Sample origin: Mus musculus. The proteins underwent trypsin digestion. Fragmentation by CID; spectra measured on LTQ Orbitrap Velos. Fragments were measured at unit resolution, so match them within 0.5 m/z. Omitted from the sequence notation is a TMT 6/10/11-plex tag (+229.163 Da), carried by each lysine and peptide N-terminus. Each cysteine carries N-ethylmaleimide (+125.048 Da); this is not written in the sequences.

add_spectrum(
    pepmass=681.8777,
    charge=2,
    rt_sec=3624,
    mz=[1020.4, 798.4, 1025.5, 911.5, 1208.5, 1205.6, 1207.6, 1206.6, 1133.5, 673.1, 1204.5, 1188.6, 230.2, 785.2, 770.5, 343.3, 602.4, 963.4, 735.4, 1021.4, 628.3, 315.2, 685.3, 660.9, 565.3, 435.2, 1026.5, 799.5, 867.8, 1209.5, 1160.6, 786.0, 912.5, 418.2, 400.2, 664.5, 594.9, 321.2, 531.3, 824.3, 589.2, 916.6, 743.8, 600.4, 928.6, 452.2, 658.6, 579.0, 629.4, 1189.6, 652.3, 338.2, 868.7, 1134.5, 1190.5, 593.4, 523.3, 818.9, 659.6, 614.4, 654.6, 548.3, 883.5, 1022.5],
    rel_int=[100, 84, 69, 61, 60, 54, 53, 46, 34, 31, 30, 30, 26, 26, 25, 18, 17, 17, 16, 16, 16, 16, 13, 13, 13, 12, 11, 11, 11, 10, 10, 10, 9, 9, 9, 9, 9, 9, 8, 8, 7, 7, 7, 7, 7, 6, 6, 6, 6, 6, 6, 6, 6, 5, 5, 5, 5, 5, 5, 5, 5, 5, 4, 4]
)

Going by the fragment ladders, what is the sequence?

The 2+ precursor ion, m/z 681.8777, has neutral mass 1361.741 Da.

y series read C-terminus first; origin at water plus a proton (19.018):
y2 338.2: +319.2 = a gap, perhaps R + Y
y3 452.2: +114.0 = N
y4 565.3: +113.1 = L/I
y6 735.4: +170.1 = a gap, perhaps A + V, or G + L/I
y7 963.4: +228.0 = C(+125.05)
y8 1020.4: +57.0 = G
Step from the last y ion to MH+: 342.3 = L/I with the terminal +229.16

The b ions, taken from the N-terminus, build up from a proton (1.007):
b1 343.3: +342.3 = L/I with the terminal +229.16
b2 400.2: +56.9 = G
b3 628.3: +228.1 = C(+125.05)
b4 685.3: +57.0 = G
b5 798.4: +113.1 = L/I
b6 911.5: +113.1 = L/I
b7 1025.5: +114.0 = N
b8 1188.6: +163.1 = Y
The last b ion falls 156.1 short of MH+ minus water, which corresponds to R

The matched sequence, LGCGILNYR, has a theoretical mass of 1361.733 Da. The ladders do not distinguish L from I.

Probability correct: 0.99
Ion assignments: 1020.4 y8, 798.4 b5, 1025.5 b7, 911.5 b6, 673.1 precursor-H2O^2+, 1188.6 b8, 343.3 b1, 963.4 y7, 735.4 y6, 1021.4 y8 M+1, 628.3 b3, 315.2 a1, 685.3 b4, 565.3 y4, 435.2 y3-NH3, 1026.5 b7 M+1, 799.5 b5 M+1, 1160.6 a8, 912.5 b6 M+1, 400.2 b2, 321.2 y2-NH3, 600.4 a3, 452.2 y3, 629.4 b3 M+1, 1189.6 b8 M+1, 338.2 y2, 548.3 y4-NH3, 883.5 a6